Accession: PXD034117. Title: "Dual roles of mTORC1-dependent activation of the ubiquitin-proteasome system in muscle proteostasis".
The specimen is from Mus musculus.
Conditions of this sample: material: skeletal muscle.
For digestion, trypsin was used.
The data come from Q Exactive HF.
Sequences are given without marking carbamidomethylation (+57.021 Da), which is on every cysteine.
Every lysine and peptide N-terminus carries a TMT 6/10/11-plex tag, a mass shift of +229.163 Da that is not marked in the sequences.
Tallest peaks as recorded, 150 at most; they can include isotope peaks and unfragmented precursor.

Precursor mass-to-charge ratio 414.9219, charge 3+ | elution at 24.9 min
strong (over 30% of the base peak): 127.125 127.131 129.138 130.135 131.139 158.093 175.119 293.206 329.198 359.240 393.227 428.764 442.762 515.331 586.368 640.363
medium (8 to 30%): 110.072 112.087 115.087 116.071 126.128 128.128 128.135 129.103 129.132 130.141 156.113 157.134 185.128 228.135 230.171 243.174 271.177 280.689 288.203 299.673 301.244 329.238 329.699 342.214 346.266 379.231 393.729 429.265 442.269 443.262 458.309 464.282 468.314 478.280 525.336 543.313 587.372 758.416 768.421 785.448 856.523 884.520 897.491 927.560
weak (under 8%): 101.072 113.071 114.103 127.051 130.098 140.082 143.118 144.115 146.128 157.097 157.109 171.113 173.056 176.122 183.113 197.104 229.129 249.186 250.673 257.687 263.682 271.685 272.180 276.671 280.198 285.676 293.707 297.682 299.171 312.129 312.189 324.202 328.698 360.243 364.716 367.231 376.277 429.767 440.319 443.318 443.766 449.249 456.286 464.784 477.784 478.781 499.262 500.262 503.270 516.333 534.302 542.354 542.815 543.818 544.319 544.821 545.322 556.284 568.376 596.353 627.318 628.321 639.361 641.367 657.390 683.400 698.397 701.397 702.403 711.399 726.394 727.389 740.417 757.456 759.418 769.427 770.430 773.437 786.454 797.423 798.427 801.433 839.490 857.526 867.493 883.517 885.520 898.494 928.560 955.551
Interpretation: VRGDAGVALR (0.99)
PTMs: only the fixed ones | Molecular formula: C50[13C]4H96N17[15N]O15 | Monoisotopic mass: 1241.7407 Da | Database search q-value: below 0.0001 | Taxon: Mus musculus | Observed mass: 1241.744 Da | Stretches of unproven order: none
Matched peaks: y1 = 175.12, b4²⁺ = 329.20, b4-NH3 = 640.36, y6 = 586.37, b6²⁺ = 393.23, tag reporter = 129.14, y3 = 359.24, tag reporter = 130.14, y1-NH3 = 158.09, tag reporter = 131.14, y5 = 515.33, tag reporter = 127.13, tag reporter = 127.13, b7²⁺ = 442.76, tag reporter = 129.13, tag reporter = 128.14, tag reporter = 128.13, tag ion = 230.17, tag reporter = 130.14, y2-NH3 = 271.18, b6-NH3 = 768.42, b6 = 785.45, tag reporter = 126.13, immonium R-NH3 = 112.09, AGV internal = 228.14, AL-CO internal = 157.13, b1 = 329.24, a7 = 856.52, b8²⁺ = 478.28, y4 = 458.31, b4²⁺+i = 329.70, b2-NH3 = 468.31, b2²⁺ = 243.17, a1 = 301.24, y8 = 758.42, b7 = 884.52, b3-NH3 = 525.34, AL internal = 185.13, b7²⁺+i = 443.26, y2 = 288.20, y3-NH3 = 342.21, GV-CO internal = 129.10, a8 = 927.56, y6+i = 587.37, b6²⁺+i = 393.73, y9-NH3 = 897.49, b4-NH3+i = 641.37, b4 = 657.39, b8²⁺+i = 478.78, b5-NH3 = 711.40, y3+i = 360.24, y5+i = 516.33, GV internal = 157.10, VA-CO internal = 143.12, b5²⁺ = 364.72, b8 = 955.55, y1-H2O = 157.11, y7 = 701.40, b6-NH3+i = 769.43, AGVA internal = 299.17, y8+i = 759.42, a7+i = 857.53, b6-NH3+2i = 770.43, b7+i = 885.52, y1+i = 176.12, y9-NH3²⁺ = 449.25, y7+i = 702.40, VA internal = 171.11, a6 = 757.46, a8+i = 928.56, b7-NH3 = 867.49, b3²⁺ = 271.69, y2-NH3+i = 272.18, y9-NH3+i = 898.49, b6+i = 786.45, b7²⁺+2i = 443.77, GD internal = 173.06